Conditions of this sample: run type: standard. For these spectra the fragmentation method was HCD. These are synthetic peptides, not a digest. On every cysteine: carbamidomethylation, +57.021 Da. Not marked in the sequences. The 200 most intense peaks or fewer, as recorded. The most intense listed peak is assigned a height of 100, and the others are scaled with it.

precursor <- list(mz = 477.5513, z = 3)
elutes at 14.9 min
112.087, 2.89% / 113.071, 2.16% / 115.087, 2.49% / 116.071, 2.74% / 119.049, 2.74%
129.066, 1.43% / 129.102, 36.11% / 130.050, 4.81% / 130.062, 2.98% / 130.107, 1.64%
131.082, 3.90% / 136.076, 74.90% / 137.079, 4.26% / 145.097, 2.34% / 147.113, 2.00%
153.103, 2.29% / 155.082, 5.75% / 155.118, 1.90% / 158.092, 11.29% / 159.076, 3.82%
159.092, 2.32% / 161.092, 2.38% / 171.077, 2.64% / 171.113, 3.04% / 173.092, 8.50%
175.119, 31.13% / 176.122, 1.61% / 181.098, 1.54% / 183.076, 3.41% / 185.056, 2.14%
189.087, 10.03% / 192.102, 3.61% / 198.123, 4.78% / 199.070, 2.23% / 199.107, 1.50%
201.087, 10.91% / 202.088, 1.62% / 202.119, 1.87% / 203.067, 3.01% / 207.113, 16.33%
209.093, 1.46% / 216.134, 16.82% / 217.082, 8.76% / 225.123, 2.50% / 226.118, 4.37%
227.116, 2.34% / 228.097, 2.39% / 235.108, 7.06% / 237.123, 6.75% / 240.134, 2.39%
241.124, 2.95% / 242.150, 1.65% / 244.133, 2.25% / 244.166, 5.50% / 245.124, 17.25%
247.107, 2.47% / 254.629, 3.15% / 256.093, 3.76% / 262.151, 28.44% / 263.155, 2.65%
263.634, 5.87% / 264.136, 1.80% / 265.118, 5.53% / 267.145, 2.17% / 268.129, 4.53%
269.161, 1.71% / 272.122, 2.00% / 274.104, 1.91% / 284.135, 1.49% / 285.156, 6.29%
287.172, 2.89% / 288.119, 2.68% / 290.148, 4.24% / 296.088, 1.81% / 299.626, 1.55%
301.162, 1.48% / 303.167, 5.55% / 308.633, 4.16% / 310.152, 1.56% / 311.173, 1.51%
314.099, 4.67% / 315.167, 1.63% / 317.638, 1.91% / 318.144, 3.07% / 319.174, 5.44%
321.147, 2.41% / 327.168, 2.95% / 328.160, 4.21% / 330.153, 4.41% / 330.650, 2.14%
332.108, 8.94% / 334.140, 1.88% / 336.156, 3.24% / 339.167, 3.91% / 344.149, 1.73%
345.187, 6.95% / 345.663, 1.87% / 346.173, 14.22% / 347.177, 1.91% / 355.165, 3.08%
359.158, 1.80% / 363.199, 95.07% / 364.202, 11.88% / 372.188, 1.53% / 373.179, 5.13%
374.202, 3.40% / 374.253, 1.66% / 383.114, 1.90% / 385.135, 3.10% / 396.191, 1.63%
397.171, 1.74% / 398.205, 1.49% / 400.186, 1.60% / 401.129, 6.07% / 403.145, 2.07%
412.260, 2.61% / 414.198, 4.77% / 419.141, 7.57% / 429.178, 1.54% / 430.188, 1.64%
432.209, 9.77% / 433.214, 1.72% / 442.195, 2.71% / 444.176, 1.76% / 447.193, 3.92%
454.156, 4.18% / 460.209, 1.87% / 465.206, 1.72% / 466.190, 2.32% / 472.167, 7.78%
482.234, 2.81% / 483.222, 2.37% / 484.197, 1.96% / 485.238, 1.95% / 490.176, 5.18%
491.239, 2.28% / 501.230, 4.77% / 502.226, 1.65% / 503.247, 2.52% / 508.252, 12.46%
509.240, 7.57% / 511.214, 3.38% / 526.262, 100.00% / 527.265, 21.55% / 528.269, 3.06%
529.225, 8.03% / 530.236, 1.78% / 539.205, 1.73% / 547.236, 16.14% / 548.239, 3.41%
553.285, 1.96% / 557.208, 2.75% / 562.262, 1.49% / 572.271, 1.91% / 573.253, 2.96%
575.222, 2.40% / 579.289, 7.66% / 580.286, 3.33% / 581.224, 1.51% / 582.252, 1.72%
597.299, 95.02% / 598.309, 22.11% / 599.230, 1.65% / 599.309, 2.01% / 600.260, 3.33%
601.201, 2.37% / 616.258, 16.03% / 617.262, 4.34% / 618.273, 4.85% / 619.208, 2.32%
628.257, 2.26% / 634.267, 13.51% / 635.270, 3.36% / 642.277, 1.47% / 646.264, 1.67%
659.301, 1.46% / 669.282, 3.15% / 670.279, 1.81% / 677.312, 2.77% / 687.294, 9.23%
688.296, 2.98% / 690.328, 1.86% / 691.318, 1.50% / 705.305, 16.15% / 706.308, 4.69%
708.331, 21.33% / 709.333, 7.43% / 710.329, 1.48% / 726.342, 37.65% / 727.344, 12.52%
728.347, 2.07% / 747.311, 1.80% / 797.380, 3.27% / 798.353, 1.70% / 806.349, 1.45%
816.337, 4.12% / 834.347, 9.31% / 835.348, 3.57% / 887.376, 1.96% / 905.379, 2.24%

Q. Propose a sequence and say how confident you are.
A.
1. SKSEDSAEAYTSR	0.98

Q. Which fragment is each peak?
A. 175.119: y1 | 262.151: y2 | 363.199: y3 | 526.262: y4 | 263.634: y4²⁺ | 597.299: y5 | 726.342: y6 | 797.380: y7 | 216.134: b2 | 303.167: b3 | 432.209: b4 | 547.236: b5 | 634.267: b6 | 317.638: b6²⁺ | 705.305: b7 | 834.347: b8 | 905.379: b9 | 158.092: y1-NH3 | 245.124: y2-NH3 | 345.187: y3-H2O | 346.173: y3-NH3 | 508.252: y4-H2O | 509.240: y4-NH3 | 254.629: y4-H2O²⁺ | 579.289: y5-H2O | 290.148: y5-H2O²⁺ | 708.331: y6-H2O | 355.165: y6-NH3²⁺ | 198.123: b2-H2O | 199.107: b2-NH3 | 285.156: b3-H2O | 414.198: b4-H2O | 529.225: b5-H2O | 265.118: b5-H2O²⁺ | 616.258: b6-H2O | 308.633: b6-H2O²⁺ | 687.294: b7-H2O | 344.149: b7-H2O²⁺ | 816.337: b8-H2O | 887.376: b9-H2O | 677.312: a7 | 806.349: a8 | 131.082: SA-CO internal | 159.076: SA internal | 161.092: TS-CO internal | 171.077: TS-H2O internal | 173.092: AE-CO internal | 183.076: AE-H2O internal | 185.056: DS-H2O internal | 189.087: TS internal | 199.070: SE-H2O internal | 201.087: AE internal | 203.067: DS internal | 207.113: AY-CO internal | 217.082: SE internal | 235.108: AY internal | 256.093: DSA-H2O internal | 272.122: AEA internal | 274.104: DSA internal | 288.119: SAE internal | 314.099: SED-H2O internal | 318.144: AYT-H2O internal | 332.108: SED internal | 336.156: AYT internal | 359.158: SAEA internal | 403.145: EDSA internal | 419.141: SEDS internal | 112.087: imm(R-NH3) | 136.076: imm(Y) | 137.079: imm(Y) isotope | 176.122: y1 isotope | 263.155: y2 isotope | 264.136: y4²⁺ isotope | 347.177: y3-NH3 isotope | 364.202: y3 isotope | 433.214: b4 isotope | 527.265: y4 isotope | 528.269: y4 2nd isotope | 548.239: b5 isotope | 617.262: b6-H2O isotope | 635.270: b6 isotope | 688.296: b7-H2O isotope | 706.308: b7 isotope | 709.333: y6-H2O isotope | 727.344: y6 isotope | 728.347: y6 2nd isotope | 835.348: b8 isotope

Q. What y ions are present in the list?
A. y1, y2, y3, y4, y5, y6 and y7.

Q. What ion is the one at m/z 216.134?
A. The identity of the m/z 216.134 peak is b2: the first 2 residues (SK), charge 1+.

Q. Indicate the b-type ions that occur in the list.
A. b2, b3, b4, b5, b6, b7, b8 and b9.

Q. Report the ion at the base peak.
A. The m/z 526.262 peak is y4, meaning the last 4 residues (YTSR), charge 1+.